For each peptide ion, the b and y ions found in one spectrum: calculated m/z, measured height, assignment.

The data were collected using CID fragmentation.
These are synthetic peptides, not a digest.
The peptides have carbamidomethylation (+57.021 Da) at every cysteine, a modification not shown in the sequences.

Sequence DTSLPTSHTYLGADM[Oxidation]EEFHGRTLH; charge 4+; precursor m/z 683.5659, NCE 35
* 195.115;0.01 = y5³⁺
* 217.082;0.01 = b2
* 269.161;0.01 = y2
* 292.169;0.01 = y5²⁺
* 304.114;0.01 = b3
* 360.699;0.01 = y6²⁺
* 370.208;0.01 = y3
* 417.198;0.01 = b4
* 420.198;0.01 = b8²⁺
* 434.233;0.01 = y7²⁺
* 463.207;0.01 = y11³⁺
* 470.722;0.01 = b9²⁺
* 486.886;0.01 = y12³⁺
* 498.754;0.01 = y8²⁺
* 514.251;0.01 = b5
* 526.310;0.01 = y4
* 543.588;0.03 = y14³⁺
* 552.254;0.01 = b10²⁺
* 583.331;0.01 = y5
* 597.942;0.01 = y15³⁺
* 608.796;0.02 = b11²⁺
* 615.298;0.01 = b6
* 631.625;0.01 = y16³⁺
* 636.793;0.01 = y10²⁺
* 637.307;0.01 = b12²⁺
* 672.825;0.01 = b13²⁺
* 677.311;0.01 = y17³⁺
* 694.307;0.01 = y11²⁺
* 702.330;0.01 = b7
* 706.322;0.01 = y18³⁺
* 716.977;0.01 = b19³⁺
* 720.390;0.01 = y6
* 729.825;0.01 = y12²⁺
* 730.339;0.02 = b14²⁺
* 740.004;0.01 = y19³⁺
* 788.018;0.01 = b21³⁺
* 814.878;0.04 = y14²⁺
* 821.701;0.01 = b22³⁺
* 839.389;1.00 = b8
* 859.396;0.01 = b23³⁺
* 867.458;0.01 = y7
* 868.378;0.01 = b16²⁺
* 872.743;0.01 = y23³⁺
* 896.410;0.01 = y15²⁺
* 932.899;0.01 = b17²⁺
* 940.437;0.01 = b9
* 946.933;0.01 = y16²⁺
* 996.501;0.01 = y8
* 1006.433;0.01 = b18²⁺
* 1015.463;0.01 = y17²⁺
* 1058.979;0.01 = y18²⁺
* 1074.963;0.01 = b19²⁺
* 1103.473;0.01 = b20²⁺
* 1103.500;0.01 = b10
* 1109.503;0.01 = y19²⁺
* 1125.544;0.01 = y9
* 1158.029;0.01 = y20²⁺
* 1181.524;0.01 = b21²⁺
* 1214.571;0.01 = y21²⁺
* 1216.584;0.01 = b11
* 1232.048;0.01 = b22²⁺
* 1272.579;0.01 = y10
* 1273.606;0.01 = b12
* 1308.611;0.01 = y23²⁺
* 1344.643;0.01 = b13

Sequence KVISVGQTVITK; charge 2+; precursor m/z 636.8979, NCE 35
* 228.171;0.12 = b2
* 248.160;0.12 = y2
* 341.255;0.29 = b3
* 345.213;0.10 = y6²⁺
* 361.245;0.25 = y3
* 407.245;0.18 = b8²⁺
* 423.258;0.07 = y8²⁺
* 428.287;0.33 = b4
* 460.313;0.10 = y4
* 513.321;0.06 = b10²⁺
* 523.316;0.33 = y10²⁺
* 527.355;0.46 = b5
* 561.361;0.27 = y5
* 563.845;0.40 = b11²⁺
* 572.850;0.50 = y11²⁺
* 584.377;0.34 = b6
* 689.419;0.13 = y6
* 712.435;0.08 = b7
* 746.441;1.00 = y7
* 813.483;0.10 = b8
* 845.509;0.35 = y8
* 912.551;0.17 = b9
* 932.541;0.42 = y9
* 1025.635;0.20 = b10
* 1045.625;0.68 = y10
* 1126.683;0.50 = b11
* 1144.694;0.38 = y11

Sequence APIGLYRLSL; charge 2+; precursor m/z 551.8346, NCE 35
* 169.097;0.06 = b2
* 219.134;0.07 = y2
* 282.181;0.11 = b3
* 326.195;0.02 = y5²⁺
* 332.218;0.03 = y3
* 339.203;0.10 = b4
* 382.737;0.02 = y6²⁺
* 386.229;0.04 = b7²⁺
* 411.248;0.01 = y7²⁺
* 442.771;0.10 = b8²⁺
* 452.287;0.29 = b5
* 467.790;0.20 = y8²⁺
* 486.287;0.56 = b9²⁺
* 488.319;0.17 = y4
* 516.316;0.92 = y9²⁺
* 615.350;0.09 = b6
* 651.382;0.63 = y5
* 764.466;0.20 = y6
* 771.451;0.11 = b7
* 821.488;1.00 = y7
* 884.535;0.14 = b8
* 934.572;0.31 = y8
* 971.567;0.07 = b9
* 1031.625;0.01 = y9

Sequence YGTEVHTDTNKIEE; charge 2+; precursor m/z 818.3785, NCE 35
* 277.103;0.02 = y2
* 322.140;0.02 = b3
* 390.187;0.03 = y3
* 451.182;0.05 = b4
* 452.196;0.01 = b8²⁺
* 475.227;0.01 = y8²⁺
* 518.282;0.04 = y4
* 543.757;0.02 = y9²⁺
* 550.251;0.05 = b5
* 593.291;0.01 = y10²⁺
* 623.789;0.18 = b11²⁺
* 632.325;0.04 = y5
* 657.812;0.07 = y11²⁺
* 680.331;0.47 = b12²⁺
* 687.310;0.15 = b6
* 708.336;0.06 = y12²⁺
* 733.373;0.15 = y6
* 744.852;1.00 = b13²⁺
* 788.357;0.15 = b7
* 848.400;0.08 = y7
* 903.384;0.19 = b8
* 949.447;0.17 = y8
* 1004.432;0.05 = b9
* 1086.506;0.30 = y9
* 1118.475;0.10 = b10
* 1185.575;0.09 = y10
* 1246.570;0.20 = b11
* 1314.617;0.01 = y11
* 1359.654;0.08 = b12
* 1488.697;0.01 = b13

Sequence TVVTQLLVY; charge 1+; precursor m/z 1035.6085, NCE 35
* 300.192;0.01 = b3
* 394.234;0.01 = y3
* 401.239;0.01 = b4
* 507.318;0.01 = y4
* 529.298;0.02 = b5
* 635.376;0.01 = y5
* 642.382;0.10 = b6
* 736.424;0.06 = y6
* 755.466;0.36 = b7
* 835.492;0.03 = y7
* 854.535;1.00 = b8
* 934.561;0.01 = y8

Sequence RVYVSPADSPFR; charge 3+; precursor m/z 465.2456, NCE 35
* 175.119;0.02 = y1
* 210.124;0.02 = y3²⁺
* 253.640;0.02 = y4²⁺
* 256.177;0.01 = b2
* 259.658;0.01 = b4²⁺
* 303.174;0.17 = b5²⁺
* 311.153;0.02 = y5²⁺
* 322.187;0.01 = y2
* 351.700;0.13 = b6²⁺
* 387.219;0.31 = b7²⁺
* 395.198;1.00 = y7²⁺
* 419.240;0.20 = y3
* 438.714;0.10 = y8²⁺
* 444.732;0.09 = b8²⁺
* 488.248;0.15 = y9²⁺
* 506.272;0.14 = y4
* 518.309;0.23 = b4
* 536.775;0.01 = b10²⁺
* 569.780;0.01 = y10²⁺
* 605.341;0.77 = b5
* 610.309;0.01 = b11²⁺
* 621.299;0.33 = y5
* 692.336;0.06 = y6
* 702.393;0.01 = b6
* 773.430;0.05 = b7
* 789.389;0.08 = y7
* 876.421;0.01 = y8
* 888.457;0.01 = b8
* 975.489;0.01 = y9

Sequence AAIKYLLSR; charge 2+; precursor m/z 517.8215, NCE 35
* 175.119;0.02 = y1
* 256.166;0.04 = b3
* 262.151;0.06 = y2
* 274.166;0.01 = b5²⁺
* 326.195;0.01 = y5²⁺
* 375.235;0.12 = y3
* 384.261;0.03 = b4
* 387.250;0.01 = b7²⁺
* 390.242;0.21 = y6²⁺
* 446.784;0.26 = y7²⁺
* 482.303;0.08 = y8²⁺
* 488.319;0.26 = y4
* 547.324;0.07 = b5
* 651.382;1.00 = y5
* 660.408;0.06 = b6
* 773.492;0.05 = b7
* 779.477;0.32 = y6
* 860.524;0.02 = b8
* 892.561;0.05 = y7
* 963.599;0.01 = y8

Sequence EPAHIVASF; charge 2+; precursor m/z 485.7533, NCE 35
* 166.086;0.75 = y1
* 218.103;0.01 = b4²⁺
* 227.103;0.01 = b2
* 253.118;1.00 = y2
* 298.140;0.01 = b3
* 324.155;0.85 = y3
* 324.179;0.85 = b6²⁺
* 337.187;0.01 = y6²⁺
* 359.698;0.01 = b7²⁺
* 403.214;0.06 = b8²⁺
* 421.232;0.01 = y8²⁺
* 423.224;0.06 = y4
* 435.199;0.01 = b4
* 536.308;0.01 = y5
* 548.283;0.03 = b5
* 647.351;0.10 = b6
* 673.367;0.01 = y6
* 718.388;0.13 = b7
* 744.404;0.01 = y7
* 805.420;0.15 = b8
* 841.457;0.01 = y8

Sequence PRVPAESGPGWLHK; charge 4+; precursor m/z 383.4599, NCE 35
* 127.584;0.01 = b2²⁺
* 133.090;0.01 = y3³⁺
* 147.113;0.09 = y1
* 177.118;0.03 = b3²⁺
* 195.117;0.01 = y4³⁺
* 199.132;0.06 = y3²⁺
* 214.124;0.01 = y5³⁺
* 225.645;0.24 = b4²⁺
* 246.475;0.01 = y6³⁺
* 254.161;0.13 = b2
* 261.163;0.36 = b5²⁺
* 284.172;0.13 = y2
* 292.171;0.09 = y4²⁺
* 294.492;0.09 = y8³⁺
* 320.682;0.03 = y5²⁺
* 325.685;0.39 = b6²⁺
* 337.507;0.02 = y9³⁺
* 353.230;0.36 = b3
* 361.186;0.07 = y10³⁺
* 369.201;0.45 = b7²⁺
* 369.208;0.45 = y6²⁺
* 393.537;0.08 = y11³⁺
* 397.711;0.52 = b8²⁺
* 397.719;0.52 = y7²⁺
* 426.559;0.03 = y12³⁺
* 441.235;1.00 = y8²⁺
* 446.238;0.03 = b9²⁺
* 450.282;0.03 = b4
* 462.242;0.09 = b13³⁺
* 474.749;0.29 = b10²⁺
* 478.593;0.09 = y13³⁺
* 505.756;0.44 = y9²⁺
* 521.319;0.26 = b5
* 541.275;0.20 = y10²⁺
* 567.788;0.09 = b11²⁺
* 583.335;0.08 = y4
* 589.801;0.05 = y11²⁺
* 624.330;0.02 = b12²⁺
* 639.336;0.01 = y12²⁺
* 640.357;0.11 = y5
* 650.362;0.06 = b6
* 692.860;0.01 = b13²⁺
* 717.386;0.01 = y13²⁺
* 737.394;0.02 = b7
* 737.409;0.02 = y6
* 794.416;0.03 = b8
* 794.431;0.03 = y7
* 881.463;0.01 = y8
* 891.468;0.01 = b9
* 948.490;0.01 = b10

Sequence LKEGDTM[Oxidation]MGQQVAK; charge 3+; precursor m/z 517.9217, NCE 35
* 147.113;0.02 = y1
* 159.113;0.01 = y3²⁺
* 186.118;0.02 = b3²⁺
* 214.629;0.02 = b4²⁺
* 218.150;0.14 = y2
* 223.142;0.01 = y4²⁺
* 242.186;0.21 = b2
* 272.142;0.03 = b5²⁺
* 287.171;0.01 = y5²⁺
* 315.682;0.05 = y6²⁺
* 317.218;0.11 = y3
* 322.666;0.01 = b6²⁺
* 371.229;0.06 = b3
* 381.202;0.15 = y7²⁺
* 396.184;0.34 = b7²⁺
* 428.250;0.08 = b4
* 445.277;0.31 = y4
* 454.720;0.23 = y8²⁺
* 461.704;0.17 = b8²⁺
* 490.215;0.38 = b9²⁺
* 505.244;0.55 = y9²⁺
* 543.277;0.15 = b5
* 554.244;0.08 = b10²⁺
* 562.757;0.04 = y10²⁺
* 573.336;0.28 = y5
* 591.268;0.05 = y11²⁺
* 618.273;0.11 = b11²⁺
* 630.357;1.00 = y6
* 644.325;0.10 = b6
* 655.789;0.66 = y12²⁺
* 667.808;0.20 = b12²⁺
* 703.326;0.23 = b13²⁺
* 719.837;0.15 = y13²⁺
* 761.397;0.72 = y7
* 791.360;0.25 = b7
* 908.433;0.02 = y8
* 922.401;0.03 = b8
* 979.422;0.02 = b9
* 1009.481;0.01 = y9
* 1107.481;0.01 = b10
* 1235.539;0.01 = b11

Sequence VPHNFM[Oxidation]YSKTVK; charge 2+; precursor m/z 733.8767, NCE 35
* 246.181;0.01 = y2
* 334.187;0.01 = b3
* 347.229;0.01 = y3
* 363.213;0.01 = y6²⁺
* 448.230;0.01 = b4
* 475.324;0.01 = y4
* 496.718;0.01 = b8²⁺
* 510.265;0.01 = y8²⁺
* 560.766;0.01 = b9²⁺
* 562.356;0.03 = y5
* 567.287;0.04 = y9²⁺
* 595.299;0.03 = b5
* 611.290;0.02 = b10²⁺
* 635.816;1.00 = y10²⁺
* 660.824;0.06 = b11²⁺
* 684.342;0.11 = y11²⁺
* 725.419;0.47 = y6
* 742.334;0.01 = b6
* 872.455;0.01 = y7
* 905.397;0.01 = b7
* 992.429;0.01 = b8
* 1019.523;0.03 = y8
* 1120.524;0.02 = b9
* 1133.566;0.03 = y9
* 1221.572;0.01 = b10
* 1270.625;0.01 = y10
* 1320.641;0.02 = b11
* 1367.678;0.01 = y11

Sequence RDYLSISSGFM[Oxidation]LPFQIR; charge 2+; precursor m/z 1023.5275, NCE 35
* 288.203;0.01 = y2
* 416.262;0.04 = y3
* 435.199;0.06 = b3
* 461.735;0.02 = b8²⁺
* 490.246;0.04 = b9²⁺
* 534.289;0.07 = y8²⁺
* 548.283;0.13 = b4
* 562.800;0.05 = y9²⁺
* 563.330;0.02 = y4
* 563.780;0.02 = b10²⁺
* 635.315;0.13 = b5
* 637.298;0.05 = b11²⁺
* 649.832;0.04 = y11²⁺
* 660.383;0.37 = y5
* 693.840;0.08 = b12²⁺
* 706.374;0.09 = y12²⁺
* 742.366;0.05 = b13²⁺
* 748.399;0.28 = b6
* 773.467;0.19 = y6
* 806.432;0.05 = y14²⁺
* 835.431;0.24 = b7
* 887.963;0.32 = y15²⁺
* 920.502;0.19 = y7
* 922.463;0.35 = b8
* 936.472;0.14 = b16²⁺
* 979.484;1.00 = b9
* 1124.592;0.18 = y9
* 1126.553;0.23 = b10
* 1211.624;0.14 = y10
* 1273.588;0.30 = b11
* 1298.656;0.23 = y11
* 1386.672;0.45 = b12
* 1411.740;0.14 = y12
* 1483.725;0.03 = b13
* 1498.772;0.12 = y13
* 1630.793;0.09 = b14
* 1758.852;0.10 = b15
* 1774.920;0.34 = y15
* 1871.936;0.47 = b16
* 1889.947;0.11 = y16

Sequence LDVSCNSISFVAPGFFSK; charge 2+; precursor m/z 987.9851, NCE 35
* 381.213;0.04 = y3
* 415.219;0.01 = b4
* 500.269;0.01 = y9²⁺
* 528.282;0.02 = y4
* 575.249;0.01 = b5
* 585.303;0.03 = y5
* 600.327;0.01 = y11²⁺
* 643.843;0.01 = y12²⁺
* 682.356;1.00 = y6
* 689.292;0.02 = b6
* 700.864;0.01 = y13²⁺
* 753.393;0.73 = y7
* 776.324;0.02 = b7
* 780.879;0.02 = y14²⁺
* 824.395;0.05 = y15²⁺
* 852.461;0.16 = y8
* 889.408;0.08 = b8
* 931.443;0.01 = y17²⁺
* 976.440;0.03 = b9
* 999.530;0.12 = y9
* 1086.562;0.38 = y10
* 1123.509;0.03 = b10
* 1199.646;0.07 = y11
* 1222.577;0.22 = b11
* 1286.678;0.05 = y12
* 1293.614;0.32 = b12
* 1390.667;0.01 = b13
* 1400.721;0.03 = y13
* 1447.689;0.01 = b14
* 1560.752;0.02 = y14
* 1594.757;0.05 = b15
* 1647.784;0.01 = y15
* 1741.825;0.02 = b16
* 1746.852;0.01 = y16
* 1828.857;0.01 = b17